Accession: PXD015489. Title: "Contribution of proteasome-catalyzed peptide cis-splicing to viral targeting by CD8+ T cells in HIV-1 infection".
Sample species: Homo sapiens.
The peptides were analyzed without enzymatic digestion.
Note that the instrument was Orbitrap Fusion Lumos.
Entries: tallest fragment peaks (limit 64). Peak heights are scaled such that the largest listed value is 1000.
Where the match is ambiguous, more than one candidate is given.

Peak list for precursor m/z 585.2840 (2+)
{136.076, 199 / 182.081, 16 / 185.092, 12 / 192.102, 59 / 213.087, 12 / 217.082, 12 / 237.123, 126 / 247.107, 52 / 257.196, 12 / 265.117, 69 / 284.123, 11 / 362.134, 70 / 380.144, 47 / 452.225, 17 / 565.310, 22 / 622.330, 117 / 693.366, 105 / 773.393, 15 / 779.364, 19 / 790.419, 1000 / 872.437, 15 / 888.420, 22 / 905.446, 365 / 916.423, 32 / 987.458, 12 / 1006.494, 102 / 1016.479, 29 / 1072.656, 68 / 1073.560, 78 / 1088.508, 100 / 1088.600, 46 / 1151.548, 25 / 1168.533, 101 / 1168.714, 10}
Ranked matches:
1) YTDPAGLRNY - confident
Modified residues: none; Formula: C52H76N14O17; Mass error: +1.8 ppm; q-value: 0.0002; Source protein: Sterol regulatory element-binding protein cleavage-activating protein (SCAP, Q12770)
Identified fragments: 136.08 Y immonium; 182.08 y1; 185.09 DP-CO internal; 213.09 DP internal; 217.08 TD internal; 237.12 a2; 247.11 b2-H2O; 265.12 b2; 284.12 DPA internal; 362.13 b3-H2O; 380.14 b3; 452.23 y3; 565.31 y4; 622.33 y5; 693.37 y6; 773.39 y7-NH3; 790.42 y7; 888.42 y8-NH3; 905.45 y8; 1006.49 y9